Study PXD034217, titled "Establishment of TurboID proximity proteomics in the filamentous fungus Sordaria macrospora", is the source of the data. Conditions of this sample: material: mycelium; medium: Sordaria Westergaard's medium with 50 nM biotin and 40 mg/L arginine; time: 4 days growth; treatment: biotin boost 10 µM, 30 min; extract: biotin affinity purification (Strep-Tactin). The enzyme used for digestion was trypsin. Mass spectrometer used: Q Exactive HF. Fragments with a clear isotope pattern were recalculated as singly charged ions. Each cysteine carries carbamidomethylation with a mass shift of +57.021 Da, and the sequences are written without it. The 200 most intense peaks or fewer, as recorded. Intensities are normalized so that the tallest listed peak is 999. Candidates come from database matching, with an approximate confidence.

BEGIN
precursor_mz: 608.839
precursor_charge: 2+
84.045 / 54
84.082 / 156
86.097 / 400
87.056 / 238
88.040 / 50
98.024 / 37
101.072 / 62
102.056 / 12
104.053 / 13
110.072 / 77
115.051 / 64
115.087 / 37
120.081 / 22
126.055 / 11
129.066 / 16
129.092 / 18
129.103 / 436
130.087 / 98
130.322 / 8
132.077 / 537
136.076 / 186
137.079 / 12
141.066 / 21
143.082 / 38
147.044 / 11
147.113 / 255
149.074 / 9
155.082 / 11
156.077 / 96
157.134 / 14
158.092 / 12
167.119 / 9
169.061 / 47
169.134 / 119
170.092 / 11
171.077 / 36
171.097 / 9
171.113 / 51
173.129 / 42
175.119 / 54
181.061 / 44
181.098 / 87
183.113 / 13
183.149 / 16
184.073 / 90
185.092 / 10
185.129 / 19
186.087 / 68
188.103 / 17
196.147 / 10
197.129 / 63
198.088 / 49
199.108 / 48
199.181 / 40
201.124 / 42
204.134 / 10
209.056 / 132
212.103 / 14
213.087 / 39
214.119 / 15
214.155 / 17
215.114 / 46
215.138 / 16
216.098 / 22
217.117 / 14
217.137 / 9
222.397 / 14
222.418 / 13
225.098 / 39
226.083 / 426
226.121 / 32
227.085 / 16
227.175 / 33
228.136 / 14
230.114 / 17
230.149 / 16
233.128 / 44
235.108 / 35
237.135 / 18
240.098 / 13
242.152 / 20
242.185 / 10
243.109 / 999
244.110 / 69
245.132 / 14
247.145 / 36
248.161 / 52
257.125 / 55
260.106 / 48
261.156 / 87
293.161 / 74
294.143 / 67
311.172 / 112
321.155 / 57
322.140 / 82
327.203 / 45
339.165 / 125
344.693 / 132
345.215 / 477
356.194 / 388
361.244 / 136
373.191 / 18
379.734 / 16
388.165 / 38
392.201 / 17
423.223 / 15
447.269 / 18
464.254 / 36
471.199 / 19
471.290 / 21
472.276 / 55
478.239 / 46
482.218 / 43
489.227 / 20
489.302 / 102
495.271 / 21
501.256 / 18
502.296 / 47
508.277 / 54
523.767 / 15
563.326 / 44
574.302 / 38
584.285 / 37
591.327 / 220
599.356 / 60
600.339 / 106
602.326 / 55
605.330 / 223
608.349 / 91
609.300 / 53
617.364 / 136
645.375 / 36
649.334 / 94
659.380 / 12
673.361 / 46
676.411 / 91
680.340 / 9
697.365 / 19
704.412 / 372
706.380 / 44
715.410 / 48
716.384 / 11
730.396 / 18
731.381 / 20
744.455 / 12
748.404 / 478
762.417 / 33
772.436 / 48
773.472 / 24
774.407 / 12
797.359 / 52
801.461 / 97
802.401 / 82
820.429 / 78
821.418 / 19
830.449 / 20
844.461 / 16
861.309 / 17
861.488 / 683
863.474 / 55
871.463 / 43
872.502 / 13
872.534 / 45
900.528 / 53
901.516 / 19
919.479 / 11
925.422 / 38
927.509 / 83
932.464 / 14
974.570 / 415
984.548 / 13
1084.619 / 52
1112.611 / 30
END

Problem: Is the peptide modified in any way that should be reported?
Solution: No, none.

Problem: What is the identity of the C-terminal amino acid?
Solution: K = lysine.

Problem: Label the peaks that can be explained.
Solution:
y1 +K	147.113
y3 +TL	361.244
y4 +Q	489.302
y5 +Q	617.364
y6 +M	748.404
y7 +I	861.488
y8 +I	974.570
b2 +NQ	243.109
b3 +I	356.194
y1-H2O	129.103
y1-NH3	130.087
y2-H2O	242.185
y4-H2O	471.290
y4-NH3	472.276
y5-H2O	599.356
y5-NH3	600.339
y6-H2O	730.396
y6-NH3	731.381
y7-NH3	844.461
y9-H2O	1084.619
b2-H2O	225.098
b2-NH3	226.083
b3-NH3	339.165
a1	87.056
a2	215.114
TL-H2O internal	197.129
II-CO internal	199.181
QT-H2O internal	212.103
QI-CO internal	214.155
TL internal	215.138
IM-CO internal	217.137
II internal	227.175
QT internal	230.114
QI internal	242.152
IM internal	245.132
QQ internal	257.125
MQ internal	260.106
IMQ internal	373.191
MQQ internal	388.165
Imm-Q-NH3	84.045
Imm-K-NH3	84.082
Imm-L/I	86.097
Imm-Q	101.072
Imm-M	104.053
b2-NH3 iso1	227.085
b2 iso1	244.110

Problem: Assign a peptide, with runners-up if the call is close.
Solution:
  NQIIMQQTLK (high, 99%)

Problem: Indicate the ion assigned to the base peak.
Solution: That peak, m/z 243.109, is b2: the first 2 residues (NQ), charge 1+.

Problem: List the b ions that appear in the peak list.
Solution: b2 and b3.

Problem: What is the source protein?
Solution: Biotin carboxylase (SMACR_09567, A0A8S8ZG96), residues 810 to 819.